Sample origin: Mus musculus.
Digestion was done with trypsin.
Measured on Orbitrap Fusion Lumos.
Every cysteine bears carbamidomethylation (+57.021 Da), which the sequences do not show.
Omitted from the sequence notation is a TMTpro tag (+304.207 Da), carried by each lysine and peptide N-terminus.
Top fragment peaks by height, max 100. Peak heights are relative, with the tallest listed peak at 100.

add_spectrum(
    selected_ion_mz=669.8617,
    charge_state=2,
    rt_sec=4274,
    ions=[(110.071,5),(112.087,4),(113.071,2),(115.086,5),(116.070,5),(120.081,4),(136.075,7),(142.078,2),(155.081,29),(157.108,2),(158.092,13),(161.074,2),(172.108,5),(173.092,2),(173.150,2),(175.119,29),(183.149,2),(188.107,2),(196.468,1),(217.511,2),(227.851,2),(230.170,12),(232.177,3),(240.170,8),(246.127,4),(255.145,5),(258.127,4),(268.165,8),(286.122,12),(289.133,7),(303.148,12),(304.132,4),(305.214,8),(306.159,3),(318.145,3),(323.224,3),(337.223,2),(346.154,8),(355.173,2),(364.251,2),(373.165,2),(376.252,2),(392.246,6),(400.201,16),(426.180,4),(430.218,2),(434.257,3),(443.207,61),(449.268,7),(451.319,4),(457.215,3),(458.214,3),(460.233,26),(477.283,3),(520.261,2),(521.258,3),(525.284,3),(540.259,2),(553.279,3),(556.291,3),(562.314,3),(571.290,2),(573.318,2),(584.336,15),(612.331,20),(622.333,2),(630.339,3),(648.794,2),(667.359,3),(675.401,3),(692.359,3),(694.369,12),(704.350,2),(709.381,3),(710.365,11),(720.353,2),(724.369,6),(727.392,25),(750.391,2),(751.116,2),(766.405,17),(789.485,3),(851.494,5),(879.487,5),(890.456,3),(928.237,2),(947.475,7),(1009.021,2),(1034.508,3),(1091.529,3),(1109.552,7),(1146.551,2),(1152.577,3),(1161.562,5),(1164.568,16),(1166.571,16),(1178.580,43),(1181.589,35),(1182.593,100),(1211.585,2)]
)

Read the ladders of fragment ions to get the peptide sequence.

From precursor m/z 669.8617 and charge 2+, the neutral mass comes to 1337.709 Da.

y series read C-terminus first; origin at water plus a proton (19.018):
y1 175.119: +156.101 = R
y2 306.159: +131.040 = M
y4 460.233: +154.074 = perhaps G + P (order unknown)
y5 573.318: +113.085 = L/I
y6 630.339: +57.021 = G
y7 727.392: +97.053 = P
y8 890.456: +163.064 = Y
y9 947.475: +57.019 = G
Beyond the last y ion, up to the whole peptide (MH+): 391.24 = S with the terminal +304.21

From the N-terminus, the b series, with one proton (1.007) as its origin:
b1 392.246: +391.239 = S with the terminal +304.21
b2 449.268: +57.022 = G
b3 612.331: +163.063 = Y
b4 709.381: +97.050 = P
b5 766.405: +57.024 = G
b6 879.487: +113.082 = L/I

These singly charged ions give only part of the sequence: SGYPGL[154.074 Da]MR. Any L could be I.

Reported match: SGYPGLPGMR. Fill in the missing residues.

154.074 Da is PG, whose residues add up to 154.074.
Calculated mass 1337.709 Da; observed 1337.709 Da.

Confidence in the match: high, 99%
Assignments: 112.087 immonium R-NH3 | 136.075 immonium Y | 157.108 y1-H2O | 158.092 y1-NH3 | 175.119 y1 | 268.165 PGL internal | 286.122 PGM internal | 289.133 y2-NH3 | 305.214 tag ion | 306.159 y2 | 318.145 GYP internal | 346.154 y3-NH3 | 364.251 a1 | 392.246 b1 | 443.207 y4-NH3 | 449.268 b2 | 460.233 y4 | 553.279 PGLPGM internal | 556.291 y5-NH3 | 573.318 y5 | 584.336 a3 | 612.331 b3 | 630.339 y6 | 709.381 b4 | 710.365 y7-NH3 | 727.392 y7 | 766.405 b5 | 851.494 a6 | 879.487 b6 | 890.456 y8 | 947.475 y9